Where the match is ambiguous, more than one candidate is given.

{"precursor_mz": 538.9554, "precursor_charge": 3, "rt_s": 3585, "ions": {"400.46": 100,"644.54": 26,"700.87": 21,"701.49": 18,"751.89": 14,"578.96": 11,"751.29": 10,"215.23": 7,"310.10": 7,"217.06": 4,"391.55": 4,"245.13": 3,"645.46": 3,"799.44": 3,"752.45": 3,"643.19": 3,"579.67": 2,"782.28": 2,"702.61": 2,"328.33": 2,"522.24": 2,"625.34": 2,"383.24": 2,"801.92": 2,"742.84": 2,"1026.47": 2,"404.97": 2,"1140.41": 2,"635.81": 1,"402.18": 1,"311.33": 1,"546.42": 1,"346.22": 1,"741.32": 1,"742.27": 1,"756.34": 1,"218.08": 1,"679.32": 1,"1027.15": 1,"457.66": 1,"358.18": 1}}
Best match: LTIMIEDPRELER, high
Modifications: none | Monoisotopic mass: 1613.8447 Da | Precursor error: -0.2 ppm | Cleavages seen: 7 of 12 | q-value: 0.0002 | Order taken from the database: P8-R13
Peaks accounted for: 799.44 = y(6), 400.46 = y(6)^2+, 522.24 = y(8)^2+, 578.96 = y(9)^2+, 644.54 = y(10)^2+, 700.87 = y(11)^2+, 751.29 = y(12)^2+, 215.23 = b(2), 328.33 = b(3), 701.49 = b(6), 391.55 = y(6)-18^2+

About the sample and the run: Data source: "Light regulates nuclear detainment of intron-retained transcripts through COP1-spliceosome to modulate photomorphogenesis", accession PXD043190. Sampled organism(s): Arabidopsis thaliana. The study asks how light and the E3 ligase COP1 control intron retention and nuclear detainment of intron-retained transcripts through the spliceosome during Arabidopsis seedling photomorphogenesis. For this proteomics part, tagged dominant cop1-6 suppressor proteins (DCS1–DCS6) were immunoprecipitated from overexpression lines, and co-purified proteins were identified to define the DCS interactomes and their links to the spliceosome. Experimental condition: genotype: DCS6 overexpression (YFP tag); treatment: immunoprecipitation bait DCS6 (YFP tag). The sample was digested using trypsin. Peptides were fragmented with HCD and the spectra were recorded on Orbitrap Fusion. Fragment tolerance: 0.5 m/z.